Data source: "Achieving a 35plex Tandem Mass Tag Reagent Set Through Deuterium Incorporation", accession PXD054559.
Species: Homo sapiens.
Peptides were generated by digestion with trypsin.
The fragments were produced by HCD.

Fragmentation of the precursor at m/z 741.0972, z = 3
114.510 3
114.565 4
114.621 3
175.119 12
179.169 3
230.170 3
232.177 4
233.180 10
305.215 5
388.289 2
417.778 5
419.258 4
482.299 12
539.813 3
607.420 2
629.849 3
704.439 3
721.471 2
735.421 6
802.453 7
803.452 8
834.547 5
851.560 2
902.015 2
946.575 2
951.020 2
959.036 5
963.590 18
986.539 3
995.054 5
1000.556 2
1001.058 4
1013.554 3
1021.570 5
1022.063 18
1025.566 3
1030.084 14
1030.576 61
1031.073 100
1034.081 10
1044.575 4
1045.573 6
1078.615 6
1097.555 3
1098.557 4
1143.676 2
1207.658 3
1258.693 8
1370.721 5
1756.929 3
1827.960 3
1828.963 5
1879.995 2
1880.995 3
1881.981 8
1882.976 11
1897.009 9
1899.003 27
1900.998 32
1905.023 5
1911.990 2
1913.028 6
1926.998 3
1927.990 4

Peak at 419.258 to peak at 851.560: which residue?
Taking the difference yields 432.302, in agreement with lysine (K) with a TMTpro tag, residue mass 432.302.

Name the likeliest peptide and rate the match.
(+304.21)-NK(+304.21)YEDEINK(+304.21)R [0.99]

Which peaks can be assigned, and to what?
y1 = 175.119, y2 = 607.420, y4 = 834.547, y4^2 = 417.778, y5 = 963.590, y5^2 = 482.299, y6 = 1078.615, y6^2 = 539.813, y7 = 1207.658, y8 = 1370.721, y9^2 = 902.015, b1 = 419.258, b2 = 851.560, b5 = 1258.693, b5^2 = 629.849, y3-NH3 = 704.439, precursor-NH3^3 = 735.421, cleaved tag = 305.215

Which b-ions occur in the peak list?
b1, b2 and b5.